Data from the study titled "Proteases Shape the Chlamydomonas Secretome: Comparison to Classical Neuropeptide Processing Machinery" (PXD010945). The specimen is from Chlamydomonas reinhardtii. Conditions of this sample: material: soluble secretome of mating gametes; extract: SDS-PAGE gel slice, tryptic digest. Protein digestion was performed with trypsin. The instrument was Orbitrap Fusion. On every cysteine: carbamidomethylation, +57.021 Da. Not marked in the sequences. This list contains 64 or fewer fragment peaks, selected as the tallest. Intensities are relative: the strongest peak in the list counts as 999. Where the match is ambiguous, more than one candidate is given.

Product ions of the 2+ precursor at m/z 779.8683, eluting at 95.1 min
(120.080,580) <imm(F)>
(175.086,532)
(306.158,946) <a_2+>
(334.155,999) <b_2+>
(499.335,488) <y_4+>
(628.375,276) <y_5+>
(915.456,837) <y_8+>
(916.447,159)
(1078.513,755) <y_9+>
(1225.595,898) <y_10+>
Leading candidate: FWFYGDDEPVKR
Estimated confidence: 90%
PTMs: none
Backbone bonds with an ion: 5 of 11
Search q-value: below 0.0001
Protein match: Peptidase M16C associated domain-containing protein (CHLRE_01g020918v5, A0A2K3E651)
Protein positions: 309-320
Order not fixed by the main ion series: F1-W2, G5-D7, P9-R12